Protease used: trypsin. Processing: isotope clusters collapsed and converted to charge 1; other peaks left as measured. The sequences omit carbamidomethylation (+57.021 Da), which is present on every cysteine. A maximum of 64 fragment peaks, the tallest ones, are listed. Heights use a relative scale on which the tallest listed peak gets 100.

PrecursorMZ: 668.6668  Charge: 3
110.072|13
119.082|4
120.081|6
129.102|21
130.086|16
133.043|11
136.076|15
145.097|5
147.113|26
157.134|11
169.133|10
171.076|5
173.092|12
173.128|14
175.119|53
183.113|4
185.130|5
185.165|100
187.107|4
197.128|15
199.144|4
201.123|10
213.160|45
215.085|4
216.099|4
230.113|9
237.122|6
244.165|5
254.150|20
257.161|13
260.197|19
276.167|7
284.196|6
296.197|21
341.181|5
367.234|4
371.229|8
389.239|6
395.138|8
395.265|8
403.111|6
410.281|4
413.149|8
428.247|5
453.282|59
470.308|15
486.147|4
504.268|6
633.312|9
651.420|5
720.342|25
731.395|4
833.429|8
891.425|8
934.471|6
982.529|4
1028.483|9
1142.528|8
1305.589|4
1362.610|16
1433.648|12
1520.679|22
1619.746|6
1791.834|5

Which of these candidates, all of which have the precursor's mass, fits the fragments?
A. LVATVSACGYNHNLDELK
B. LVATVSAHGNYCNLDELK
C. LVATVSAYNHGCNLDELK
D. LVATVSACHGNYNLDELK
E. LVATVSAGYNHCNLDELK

(E)

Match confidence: very high
Peak assignments: imm(H) at 110.072 | y1-H2O at 129.102 | y1-NH3 at 130.086 | imm(C(cam)) at 133.043 | imm(Y) at 136.076 | int(AT-CO) at 145.097 | y1 at 147.113 | int(AT) at 173.092 | int(TV-CO) at 173.128 | int(TV-H2O) at 183.113 | a2 at 185.165 | int(VS) at 187.107 | int(TV) at 201.123 | b2 at 213.160 | int(SAG) at 216.099 | y2 at 260.197 | b3 at 284.196 | b4-H2O at 367.234 | y3-H2O at 371.229 | y3 at 389.239 | y4 at 504.268 | y6 at 731.395 | y7 at 891.425 | y8 at 1028.483 | y9 at 1142.528 | y10 at 1305.589 | y11 at 1362.610 | y12 at 1433.648 | y13 at 1520.679 | y14 at 1619.746 | y16 at 1791.834